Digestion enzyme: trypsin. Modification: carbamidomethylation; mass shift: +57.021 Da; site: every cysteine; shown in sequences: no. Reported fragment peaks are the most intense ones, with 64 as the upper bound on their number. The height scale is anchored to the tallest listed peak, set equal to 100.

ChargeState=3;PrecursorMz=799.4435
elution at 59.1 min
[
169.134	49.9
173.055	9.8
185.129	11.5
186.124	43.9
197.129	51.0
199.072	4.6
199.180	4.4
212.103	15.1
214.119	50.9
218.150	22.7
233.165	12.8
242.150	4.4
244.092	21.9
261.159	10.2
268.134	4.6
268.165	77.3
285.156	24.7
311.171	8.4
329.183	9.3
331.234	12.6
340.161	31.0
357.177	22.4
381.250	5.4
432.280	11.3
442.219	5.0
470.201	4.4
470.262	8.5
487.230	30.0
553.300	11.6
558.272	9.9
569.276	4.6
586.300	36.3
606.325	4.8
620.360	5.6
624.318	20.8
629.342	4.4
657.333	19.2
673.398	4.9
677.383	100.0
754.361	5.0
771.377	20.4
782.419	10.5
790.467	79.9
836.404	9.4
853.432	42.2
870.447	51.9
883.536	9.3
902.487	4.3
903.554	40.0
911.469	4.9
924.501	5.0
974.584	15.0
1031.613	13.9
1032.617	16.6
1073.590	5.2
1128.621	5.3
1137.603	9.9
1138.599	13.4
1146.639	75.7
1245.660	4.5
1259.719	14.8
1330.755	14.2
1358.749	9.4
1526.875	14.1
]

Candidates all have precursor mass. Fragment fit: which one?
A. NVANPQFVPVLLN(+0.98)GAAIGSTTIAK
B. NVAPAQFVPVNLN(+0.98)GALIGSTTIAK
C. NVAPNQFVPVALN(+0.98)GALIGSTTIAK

It is C, NVAPNQFVPVALN(+0.98)GALIGSTTIAK. Matched ions (b and y): 13 for A, 15 for B and 19 for C.

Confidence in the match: 98%
Ion assignments: 169.134 int(VP-CO), 173.055 int(N(+0.98)G), 185.129 int(AL), 186.124 a2, 197.129 int(VP), 212.103 int(PN), 214.119 b2, 218.150 y2, 242.150 int(GAL), 244.092 int(N(+0.98)GA), 268.165 int(VAP), 285.156 b3, 331.234 y3, 340.161 int(PNQ), 357.177 int(ALN(+0.98)G), 381.250 int(PVAL), 432.280 y4, 487.230 int(PNQF), 553.300 int(PVALN(+0.98)G), 586.300 int(PNQFV), 620.360 y6, 624.318 b6, 677.383 y7, 754.361 b7-NH3, 771.377 b7, 790.467 y8, 853.432 b8-NH3, 870.447 b8, 903.554 y9, 974.584 y10, 1031.613 y11, 1032.617 y11 iso1, 1128.621 y12-H2O, 1137.603 b11, 1138.599 b11 iso1, 1146.639 y12, 1259.719 y13, 1330.755 y14, 1526.875 y16